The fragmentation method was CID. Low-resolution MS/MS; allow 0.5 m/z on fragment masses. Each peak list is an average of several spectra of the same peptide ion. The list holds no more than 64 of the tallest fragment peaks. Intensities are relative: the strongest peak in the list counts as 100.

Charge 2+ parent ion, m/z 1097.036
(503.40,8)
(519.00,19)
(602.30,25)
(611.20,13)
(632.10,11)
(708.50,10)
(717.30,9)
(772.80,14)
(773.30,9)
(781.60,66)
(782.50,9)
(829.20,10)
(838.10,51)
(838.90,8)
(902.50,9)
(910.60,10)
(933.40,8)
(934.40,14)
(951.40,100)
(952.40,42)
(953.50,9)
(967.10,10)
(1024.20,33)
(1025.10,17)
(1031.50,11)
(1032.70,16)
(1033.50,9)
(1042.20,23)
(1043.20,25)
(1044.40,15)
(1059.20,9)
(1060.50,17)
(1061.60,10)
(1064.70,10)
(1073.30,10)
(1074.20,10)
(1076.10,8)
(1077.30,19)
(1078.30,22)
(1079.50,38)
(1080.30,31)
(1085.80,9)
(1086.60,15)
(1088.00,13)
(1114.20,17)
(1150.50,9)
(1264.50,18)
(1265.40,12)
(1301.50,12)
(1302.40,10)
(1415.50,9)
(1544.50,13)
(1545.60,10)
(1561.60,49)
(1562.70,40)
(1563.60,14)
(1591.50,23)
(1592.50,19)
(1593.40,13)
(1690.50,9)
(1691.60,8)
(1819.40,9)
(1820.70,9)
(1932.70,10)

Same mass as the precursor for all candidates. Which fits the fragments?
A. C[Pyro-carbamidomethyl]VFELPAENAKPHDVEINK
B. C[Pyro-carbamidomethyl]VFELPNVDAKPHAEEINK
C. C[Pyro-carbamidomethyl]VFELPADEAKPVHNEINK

Result: A, C[Pyro-carbamidomethyl]VFELPAENAKPHDVEINK. Tally of matched b and y ions: 23 for A, 14 for B and 16 for C.

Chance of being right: 0.99
Interpreted peaks: [(602.30, "y5"), (717.30, "y6"), (951.40, "y8"), (1079.50, "y9"), (1150.50, "y10"), (1264.50, "y11"), (1561.60, "y14"), (781.60, "y14++"), (838.10, "y15++"), (902.50, "y16++"), (519.00, "b4"), (632.10, "b5"), (1043.20, "b9"), (1114.20, "b10"), (1591.50, "b14"), (1690.50, "b15"), (1932.70, "b17"), (1024.20, "b18++"), (933.40, "y8-H2O"), (1544.50, "y14-NH3"), (1088.00, "p-H2O++"), (952.40, "y8 isotope"), (1080.30, "y9 isotope"), (1265.40, "y11 isotope"), (1545.60, "y14-NH3 isotope"), (1562.70, "y14 isotope"), (1592.50, "b14 isotope"), (1691.60, "b15 isotope")]